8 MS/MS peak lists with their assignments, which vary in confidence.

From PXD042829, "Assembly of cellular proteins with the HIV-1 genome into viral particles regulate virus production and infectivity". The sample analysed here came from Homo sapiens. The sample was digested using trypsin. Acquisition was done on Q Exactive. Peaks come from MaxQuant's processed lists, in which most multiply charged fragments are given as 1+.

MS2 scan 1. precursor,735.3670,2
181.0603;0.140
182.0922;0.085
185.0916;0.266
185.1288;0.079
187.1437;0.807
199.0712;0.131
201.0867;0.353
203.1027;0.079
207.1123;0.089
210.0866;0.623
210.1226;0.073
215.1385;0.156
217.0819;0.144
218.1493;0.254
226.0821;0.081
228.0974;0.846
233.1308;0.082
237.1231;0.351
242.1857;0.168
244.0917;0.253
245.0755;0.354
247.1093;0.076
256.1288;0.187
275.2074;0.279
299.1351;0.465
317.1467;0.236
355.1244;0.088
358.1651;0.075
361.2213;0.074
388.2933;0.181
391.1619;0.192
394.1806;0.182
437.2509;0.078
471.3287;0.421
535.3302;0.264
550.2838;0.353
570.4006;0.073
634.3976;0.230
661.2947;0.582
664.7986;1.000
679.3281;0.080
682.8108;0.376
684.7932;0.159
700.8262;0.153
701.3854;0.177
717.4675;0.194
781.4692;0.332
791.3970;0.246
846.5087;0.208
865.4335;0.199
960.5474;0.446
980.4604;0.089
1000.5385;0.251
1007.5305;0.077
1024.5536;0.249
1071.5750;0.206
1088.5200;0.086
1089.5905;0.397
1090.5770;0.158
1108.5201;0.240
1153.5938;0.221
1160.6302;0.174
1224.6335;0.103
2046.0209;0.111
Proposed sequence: [Carbamyl]-TTAENEFVM[Oxidation]LKK 90%
Identified fragments: b2-H2O 228.0974, b3-H2O 299.1351, y4-CH4SO 471.3287, y9-CH4SO 1089.5905, y6 781.4692, y2 275.2074, y4 535.3302, y8 1024.5536, b3 317.1467, y5 634.3976, y9 1153.5938, y7-CH4SO 846.5087, y6-CH4SO 717.4675, int(NEF) 391.1619, int(FVM[Oxidation]) 394.1806, y3 388.2933, y10-CH4SO 1160.6302, y10 1224.6335, y8-NH3 1007.5305, y5-CH4SO 570.4006

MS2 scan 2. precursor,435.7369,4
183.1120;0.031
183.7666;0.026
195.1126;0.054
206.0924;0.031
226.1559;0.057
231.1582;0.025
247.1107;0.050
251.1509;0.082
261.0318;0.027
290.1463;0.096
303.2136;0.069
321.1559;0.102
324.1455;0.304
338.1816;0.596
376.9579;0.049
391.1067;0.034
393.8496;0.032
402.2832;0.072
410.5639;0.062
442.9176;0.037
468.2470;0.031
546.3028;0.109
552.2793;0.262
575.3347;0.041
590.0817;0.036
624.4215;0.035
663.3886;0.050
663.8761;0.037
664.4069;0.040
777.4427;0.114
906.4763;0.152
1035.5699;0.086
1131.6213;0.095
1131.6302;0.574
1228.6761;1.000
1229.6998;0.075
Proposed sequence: VM[Oxidation]PAPPPKENAW[Trp->Kynurenin]VKR 90%
Identified fragments: y10 1228.6761, y9 1131.6302, y7 906.4763, y6 777.4427, y3 402.2832, y2 303.2136, int(PK) 226.1559, int(PP) 195.1126, b2 247.1107, y5 663.3886, y4-NH3 575.3347, b2-CH4SO 183.1120

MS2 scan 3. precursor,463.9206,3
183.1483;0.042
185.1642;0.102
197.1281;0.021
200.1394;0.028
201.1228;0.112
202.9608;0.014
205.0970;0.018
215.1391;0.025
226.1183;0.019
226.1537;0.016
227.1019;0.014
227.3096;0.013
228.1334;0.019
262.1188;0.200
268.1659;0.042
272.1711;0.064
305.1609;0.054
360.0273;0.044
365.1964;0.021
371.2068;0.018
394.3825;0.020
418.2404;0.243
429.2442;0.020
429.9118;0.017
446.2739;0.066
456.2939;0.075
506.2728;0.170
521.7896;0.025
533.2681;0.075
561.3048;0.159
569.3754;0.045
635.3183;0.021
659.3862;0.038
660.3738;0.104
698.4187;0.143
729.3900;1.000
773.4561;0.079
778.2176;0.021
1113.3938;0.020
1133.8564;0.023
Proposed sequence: SIFGGAKPVDTAAR 90%
Identified fragments: y7 729.3900, y4 418.2404, int(FGG) 262.1188, b2 201.1228, b6 533.2681, int(AK) 200.1394, y11²⁺ 521.7896, int(PV) 197.1281, y7²⁺ 365.1964, b9²⁺ 429.2442, int(FG) 205.0970, b8-NH3²⁺ 371.2068, int(KP) 226.1537

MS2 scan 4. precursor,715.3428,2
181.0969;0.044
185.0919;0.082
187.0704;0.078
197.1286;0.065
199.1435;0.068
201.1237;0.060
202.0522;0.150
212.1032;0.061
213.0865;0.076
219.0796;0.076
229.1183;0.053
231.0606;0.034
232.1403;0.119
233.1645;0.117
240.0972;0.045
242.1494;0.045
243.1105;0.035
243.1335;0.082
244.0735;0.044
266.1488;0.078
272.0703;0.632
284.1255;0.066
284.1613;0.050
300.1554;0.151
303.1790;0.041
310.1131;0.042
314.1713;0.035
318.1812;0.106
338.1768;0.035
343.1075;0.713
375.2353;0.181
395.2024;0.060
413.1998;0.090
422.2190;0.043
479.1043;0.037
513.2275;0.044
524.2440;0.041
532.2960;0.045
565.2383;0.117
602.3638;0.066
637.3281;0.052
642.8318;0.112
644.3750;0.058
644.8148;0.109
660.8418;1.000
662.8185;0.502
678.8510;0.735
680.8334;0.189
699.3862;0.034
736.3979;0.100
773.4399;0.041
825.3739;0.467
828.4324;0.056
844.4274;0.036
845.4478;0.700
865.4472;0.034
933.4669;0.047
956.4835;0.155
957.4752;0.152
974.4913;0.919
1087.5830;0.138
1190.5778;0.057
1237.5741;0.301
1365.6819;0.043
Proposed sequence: C[Carbamidomethyl]Q[Ammonia-loss]ALEENNLSLR 70%
Identified fragments: y8 974.4913, b3 343.1075, y7 845.4478, b2 272.0703, y3 375.2353, y8-H2O 956.4835, y9 1087.5830, int(LE) 243.1335, y5 602.3638, int(LS) 201.1237, a2 244.0735, int(ALE) 314.1713, y6-NH3 699.3862

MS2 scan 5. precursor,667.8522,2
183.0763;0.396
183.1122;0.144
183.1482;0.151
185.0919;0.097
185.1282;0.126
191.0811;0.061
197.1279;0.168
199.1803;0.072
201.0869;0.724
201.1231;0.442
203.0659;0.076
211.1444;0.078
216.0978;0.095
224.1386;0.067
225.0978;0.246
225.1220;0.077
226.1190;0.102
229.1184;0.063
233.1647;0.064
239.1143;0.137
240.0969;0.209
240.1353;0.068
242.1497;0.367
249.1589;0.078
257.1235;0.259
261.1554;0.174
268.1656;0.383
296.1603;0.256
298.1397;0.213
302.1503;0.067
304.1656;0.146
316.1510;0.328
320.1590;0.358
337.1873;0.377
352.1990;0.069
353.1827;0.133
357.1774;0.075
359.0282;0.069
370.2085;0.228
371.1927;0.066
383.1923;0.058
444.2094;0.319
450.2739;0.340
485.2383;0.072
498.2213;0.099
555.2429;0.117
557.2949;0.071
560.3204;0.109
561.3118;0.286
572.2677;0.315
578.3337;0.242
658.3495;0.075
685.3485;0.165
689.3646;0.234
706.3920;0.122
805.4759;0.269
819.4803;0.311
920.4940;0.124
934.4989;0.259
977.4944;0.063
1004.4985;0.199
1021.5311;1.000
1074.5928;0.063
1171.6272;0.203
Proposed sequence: EAISDLQQLW[Trp->Kynurenin]K 90%
Identified fragments: y8 1021.5311, b2 201.0869, int(IS) 201.1231, b2-H2O 183.0763, y2 337.1873, int(LQ) 242.1497, y2-NH3 320.1590, y3 450.2739, int(ISD) 316.1510, int(SDLQ) 444.2094, y6 819.4803, y4-NH3 561.3118, int(QQ) 257.1235, y7 934.4989, b3-H2O 296.1603, y4 578.3337, y5-NH3 689.3646, int(LQQ) 370.2085, int(ISD-H2O) 298.1397, y8-NH3 1004.4985, int(LW[Trp->Kynurenin]) 304.1656, int(IS-H2O) 183.1122, int(AI) 185.1282, y5 706.3920, y4-H2O 560.3204, b5-H2O 498.2213, int(SD) 203.0659, int(DLQ) 357.1774, int(DLQQ) 485.2383, int(DL) 229.1184, b4-H2O 383.1923

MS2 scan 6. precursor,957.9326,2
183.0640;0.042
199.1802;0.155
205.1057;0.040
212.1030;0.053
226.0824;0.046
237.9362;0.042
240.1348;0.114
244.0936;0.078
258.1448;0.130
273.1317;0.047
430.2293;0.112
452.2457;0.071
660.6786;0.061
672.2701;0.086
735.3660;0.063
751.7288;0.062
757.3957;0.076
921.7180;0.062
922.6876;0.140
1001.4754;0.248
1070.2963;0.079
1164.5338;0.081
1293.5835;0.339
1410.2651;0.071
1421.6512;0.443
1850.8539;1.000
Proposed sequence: ILNEMRDQ[Deamidated]YEQM[Oxidation]AEK 45%; alternatively ILN[Deamidated]EMRDQYEQM[Oxidation]AEK 30%
The fragments leave the site open.
Identified fragments (best match): b11 1421.6512, b10 1293.5835, b8 1001.4754, a2 199.1802, y2-H2O 258.1448, y4-CH4SO 430.2293, b9 1164.5338, int(NE) 244.0936, b6 757.3957, b4-H2O 452.2457, int(NE-H2O) 226.0824

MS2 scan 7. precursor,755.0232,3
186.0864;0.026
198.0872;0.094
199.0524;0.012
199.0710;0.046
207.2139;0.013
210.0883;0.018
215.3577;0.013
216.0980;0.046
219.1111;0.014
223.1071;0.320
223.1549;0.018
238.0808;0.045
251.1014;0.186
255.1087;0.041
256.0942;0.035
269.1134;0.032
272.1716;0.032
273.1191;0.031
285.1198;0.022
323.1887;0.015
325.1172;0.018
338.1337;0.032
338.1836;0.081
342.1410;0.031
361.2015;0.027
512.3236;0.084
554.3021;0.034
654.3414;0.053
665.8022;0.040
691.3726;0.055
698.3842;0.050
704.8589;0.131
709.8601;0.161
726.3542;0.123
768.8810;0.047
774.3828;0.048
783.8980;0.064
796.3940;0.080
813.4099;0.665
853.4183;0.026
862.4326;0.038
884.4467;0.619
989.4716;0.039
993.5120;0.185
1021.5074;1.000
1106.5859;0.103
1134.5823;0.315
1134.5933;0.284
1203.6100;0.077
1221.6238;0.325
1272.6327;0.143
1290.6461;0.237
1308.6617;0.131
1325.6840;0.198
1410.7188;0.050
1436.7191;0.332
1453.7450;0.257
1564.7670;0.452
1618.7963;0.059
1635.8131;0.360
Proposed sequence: RLLEGEDAHLSSQQASGQSYS 99%
Identified fragments: b9 1021.5074, b7 813.4099, b8 884.4467, b14 1564.7670, b15 1635.8131, b13 1436.7191, b11 1221.6238, b10 1134.5933, b12-H2O 1290.6461, y2-H2O 251.1014, a9 993.5120, b13-H2O²⁺ 709.8601, b12 1308.6617, int(SQ-H2O) 198.0872, b4 512.3236, int(HLS) 338.1836, b11-H2O 1203.6100, b15-NH3 1618.7963, b6 698.3842, b14-NH3²⁺ 774.3828, int(SQ) 216.0980, int(SGQ-H2O) 255.1087, b19-NH3²⁺ 989.4716, y3-H2O 338.1337, y2 269.1134, int(SGQ) 273.1191, int(GQ) 186.0864, b16-NH3²⁺ 853.4183

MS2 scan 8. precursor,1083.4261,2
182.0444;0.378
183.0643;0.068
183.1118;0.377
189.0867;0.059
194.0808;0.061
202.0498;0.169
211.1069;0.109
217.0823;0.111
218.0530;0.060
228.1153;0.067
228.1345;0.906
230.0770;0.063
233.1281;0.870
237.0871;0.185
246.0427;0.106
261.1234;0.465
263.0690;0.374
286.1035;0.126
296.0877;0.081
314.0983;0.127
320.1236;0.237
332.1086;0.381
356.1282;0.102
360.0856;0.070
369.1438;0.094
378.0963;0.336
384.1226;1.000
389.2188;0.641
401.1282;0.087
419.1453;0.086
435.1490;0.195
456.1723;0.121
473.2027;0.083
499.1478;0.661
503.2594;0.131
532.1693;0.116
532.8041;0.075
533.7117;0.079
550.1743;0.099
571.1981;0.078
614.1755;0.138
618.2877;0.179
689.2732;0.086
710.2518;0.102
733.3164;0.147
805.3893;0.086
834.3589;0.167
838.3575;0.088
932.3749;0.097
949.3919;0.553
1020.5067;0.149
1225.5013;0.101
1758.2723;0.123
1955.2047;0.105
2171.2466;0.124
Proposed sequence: LNPYKNDDTDSTSTDDM[Oxidation]W[Dioxidation] 40%
Identified fragments: y2 384.1226, b2 228.1345, y3 499.1478, int(PYK) 389.2188, int(DDT) 332.1086, int(DDM[Oxidation]) 378.0963, y2-CH4SO 320.1236, y3-CH4SO 435.1490, y1 237.0871, int(PYKND) 618.2877, b15²⁺ 834.3589, int(PYKNDD) 733.3164, y4 614.1755, int(NPYK) 503.2594, int(DDT-H2O) 314.0983, b2-NH3 211.1069, y4-CH4SO 550.1743, int(KNDD) 473.2027